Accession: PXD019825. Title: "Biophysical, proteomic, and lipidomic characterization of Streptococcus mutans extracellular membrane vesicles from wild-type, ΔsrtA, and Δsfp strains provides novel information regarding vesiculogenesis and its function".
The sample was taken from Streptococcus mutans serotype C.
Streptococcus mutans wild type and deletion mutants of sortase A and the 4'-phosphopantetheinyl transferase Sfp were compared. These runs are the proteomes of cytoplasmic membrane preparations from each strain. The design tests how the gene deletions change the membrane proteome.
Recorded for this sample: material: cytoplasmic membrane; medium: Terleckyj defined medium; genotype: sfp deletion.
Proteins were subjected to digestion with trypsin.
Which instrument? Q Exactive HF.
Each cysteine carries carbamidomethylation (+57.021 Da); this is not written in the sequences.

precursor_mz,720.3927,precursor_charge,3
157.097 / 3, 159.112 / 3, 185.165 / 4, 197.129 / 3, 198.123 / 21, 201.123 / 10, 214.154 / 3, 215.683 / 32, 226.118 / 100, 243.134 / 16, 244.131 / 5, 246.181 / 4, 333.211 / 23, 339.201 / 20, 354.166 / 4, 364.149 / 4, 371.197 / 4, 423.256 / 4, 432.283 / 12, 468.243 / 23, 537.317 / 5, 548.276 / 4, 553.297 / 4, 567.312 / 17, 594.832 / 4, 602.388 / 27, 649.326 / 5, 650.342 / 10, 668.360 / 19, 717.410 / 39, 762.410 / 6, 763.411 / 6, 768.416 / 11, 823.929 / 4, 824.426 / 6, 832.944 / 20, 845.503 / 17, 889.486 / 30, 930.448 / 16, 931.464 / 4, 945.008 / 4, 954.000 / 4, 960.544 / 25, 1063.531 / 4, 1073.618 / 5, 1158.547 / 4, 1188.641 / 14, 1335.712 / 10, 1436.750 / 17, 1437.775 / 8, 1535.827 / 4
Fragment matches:
246.181 y2+ +VK
333.211 y3+ +S
432.283 y4+ +V
602.388 y6+ +GI
717.410 y7+ +N(deam)
845.503 y8+ +K
423.256 y8++
960.544 y9+ +D
1073.618 y10+ +I
537.317 y10++
1188.641 y11+ +D
594.832 y11++
1335.712 y12+ +F
668.360 y12++
1436.750 y13+ +T
1535.827 y14+ +V
768.416 y14++
832.944 y15++ +E
889.486 y16++ +I
157.097 b2+ +GV
823.929 y15-H2O++
824.426 y15-NH3++
945.008 y17-NH3++
197.129 int VP
198.123 int PQ-CO
201.123 int VT
226.118 int PQ
243.134 int IE
244.131 int DK
339.201 int PQI
364.149 int TFD
468.243 int PQIE
567.312 int PQIEV
Rank 1: GVPQIEVTFDIDKN(deam)GIVSVK
Conf.: 99%
Modifications: deamidation on N14
Mass error: +1.9 ppm
Share of listed intensity explained: 81%
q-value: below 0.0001
Observed mass: 2158.156 Da
Stretches of unproven order: G1-V2, P3-Q4, G15-I16, V19-K20